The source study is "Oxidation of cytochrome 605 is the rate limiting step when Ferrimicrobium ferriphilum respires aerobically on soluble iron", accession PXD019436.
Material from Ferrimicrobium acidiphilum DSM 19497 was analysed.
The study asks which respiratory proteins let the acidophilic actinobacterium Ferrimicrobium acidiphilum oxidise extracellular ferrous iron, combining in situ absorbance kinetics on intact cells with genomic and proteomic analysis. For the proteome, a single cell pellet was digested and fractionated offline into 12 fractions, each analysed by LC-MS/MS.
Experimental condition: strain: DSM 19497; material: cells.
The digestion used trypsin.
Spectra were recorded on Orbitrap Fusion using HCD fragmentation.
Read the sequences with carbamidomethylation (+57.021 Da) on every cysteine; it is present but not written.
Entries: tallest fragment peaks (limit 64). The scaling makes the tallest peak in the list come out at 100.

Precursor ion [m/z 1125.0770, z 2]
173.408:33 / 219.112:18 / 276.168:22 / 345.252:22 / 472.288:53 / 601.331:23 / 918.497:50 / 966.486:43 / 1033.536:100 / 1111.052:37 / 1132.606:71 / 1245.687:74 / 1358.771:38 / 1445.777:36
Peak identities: 276.168 y_2 | 472.288 y_4 | 601.331 y_5 | 918.497 y_8 | 1033.536 y_9 | 1132.606 y_10 | 1245.687 y_11 | 1358.771 y_12
Plausible peptides:
1) GLSEAQAM[Oxidation]SLIVN[Deamidated]GFIEPVTR (prob. 90%)
Formula: C98H161N25O33S
Error: -0.7 ppm
Intensity explained: 69%
Observed mass: 2248.139 Da
Residues whose order the peaks leave open: G1-S9, G14-I16, P18-V19, T20-R21